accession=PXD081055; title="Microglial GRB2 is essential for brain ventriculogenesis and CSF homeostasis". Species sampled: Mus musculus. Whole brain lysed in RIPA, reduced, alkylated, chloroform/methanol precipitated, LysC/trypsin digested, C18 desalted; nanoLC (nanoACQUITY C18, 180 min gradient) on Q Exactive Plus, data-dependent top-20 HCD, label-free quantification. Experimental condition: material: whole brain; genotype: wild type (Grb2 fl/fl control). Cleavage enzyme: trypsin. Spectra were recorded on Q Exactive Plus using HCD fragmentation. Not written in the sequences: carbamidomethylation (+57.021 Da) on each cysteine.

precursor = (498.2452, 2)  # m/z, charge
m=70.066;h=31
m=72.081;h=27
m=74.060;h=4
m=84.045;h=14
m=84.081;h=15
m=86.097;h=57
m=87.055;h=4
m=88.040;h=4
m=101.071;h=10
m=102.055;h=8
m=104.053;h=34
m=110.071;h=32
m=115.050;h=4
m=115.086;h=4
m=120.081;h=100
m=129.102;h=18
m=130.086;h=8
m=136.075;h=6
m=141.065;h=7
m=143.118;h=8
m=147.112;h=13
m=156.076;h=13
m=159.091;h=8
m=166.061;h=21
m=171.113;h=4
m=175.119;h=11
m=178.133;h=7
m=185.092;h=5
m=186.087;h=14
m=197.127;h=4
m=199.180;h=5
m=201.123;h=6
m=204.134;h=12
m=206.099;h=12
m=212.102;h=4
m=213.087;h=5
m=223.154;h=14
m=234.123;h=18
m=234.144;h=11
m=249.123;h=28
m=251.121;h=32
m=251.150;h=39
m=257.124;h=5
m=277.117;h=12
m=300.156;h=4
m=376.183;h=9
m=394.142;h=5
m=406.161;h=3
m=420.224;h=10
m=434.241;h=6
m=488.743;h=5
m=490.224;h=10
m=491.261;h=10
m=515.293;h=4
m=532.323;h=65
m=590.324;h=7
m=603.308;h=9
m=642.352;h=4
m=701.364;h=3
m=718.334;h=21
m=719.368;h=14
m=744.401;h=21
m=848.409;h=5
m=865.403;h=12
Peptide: FEEVAWSK
Match confidence: firm
Mods: none
Formula: C47H66N10O14
Theoretical neutral mass: 994.4760 Da
Share of listed intensity explained: 35%
Bond coverage: 7 of 7
What each peak is:
147.112,y1
234.144,y2
420.224,y3
491.261,y4
590.324,y5
719.368,y6
848.409,y7
277.117,b2
406.161,b3
129.102,y1-H2O
130.086,y1-NH3
701.364,y6-H2O
249.123,a2
300.156,int EVA
72.081,immonium V
84.045,immonium E-H2O
84.081,immonium K-NH3
102.055,immonium E
120.081,immonium F
159.091,immonium W
Apparently also in the isolation window: MFDLNGDGK (2+), giving y2 204.134, y4 376.183, b3 394.142, y5 490.224, y6 603.308, y7 718.334, y8 865.403